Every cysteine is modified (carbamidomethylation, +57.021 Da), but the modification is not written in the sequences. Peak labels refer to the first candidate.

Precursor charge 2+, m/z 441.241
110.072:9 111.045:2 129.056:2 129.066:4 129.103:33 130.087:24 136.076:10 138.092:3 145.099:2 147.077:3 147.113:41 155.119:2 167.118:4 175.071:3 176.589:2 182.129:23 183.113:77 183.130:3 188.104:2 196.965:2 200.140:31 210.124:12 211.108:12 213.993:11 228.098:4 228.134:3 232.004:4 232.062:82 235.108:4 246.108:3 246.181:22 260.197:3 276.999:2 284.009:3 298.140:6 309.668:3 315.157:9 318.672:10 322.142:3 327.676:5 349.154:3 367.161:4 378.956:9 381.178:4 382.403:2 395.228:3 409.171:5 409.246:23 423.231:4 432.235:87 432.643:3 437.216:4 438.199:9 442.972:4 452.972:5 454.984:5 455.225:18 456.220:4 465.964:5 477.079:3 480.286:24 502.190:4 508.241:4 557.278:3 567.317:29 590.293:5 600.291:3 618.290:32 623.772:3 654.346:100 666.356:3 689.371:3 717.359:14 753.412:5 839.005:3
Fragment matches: 654.346 = y6 | 432.235 = prec-H2O++ | 147.113 = y1 | 129.103 = y1-H2O | 618.290 = b6-H2O | 200.140 = a2 | 567.317 = y5 | 480.286 = y4 | 130.087 = y1-NH3 | 409.246 = y3 | 246.181 = y2 | 455.225 = b5-H2O | 717.359 = b7-H2O | 210.124 = b2-H2O | 211.108 = b2-NH3 | 136.076 = imm. Y | 318.672 = y6-H2O++ | 298.140 = b3-NH3 | 409.171 = int. SSAY | 327.676 = y6++ | 753.412 = y7 | 235.108 = int. AY | 228.098 = int. SSA-H2O | 147.077 = int. SS-CO | 322.142 = int. SAY | 175.071 = int. SS | 228.134 = b2 | 246.108 = int. SSA
Proposed sequence: QVSSAYVK
Certainty: very high, 99%
Modified residues: none
Calculated mass: 880.4654 Da
Explained intensity: 61%
Cleavages seen: 7 of 7
Neutral mass: 880.467 Da
Stretches of unproven order: none

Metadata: Derived from Homo sapiens. Fragmentation used: HCD.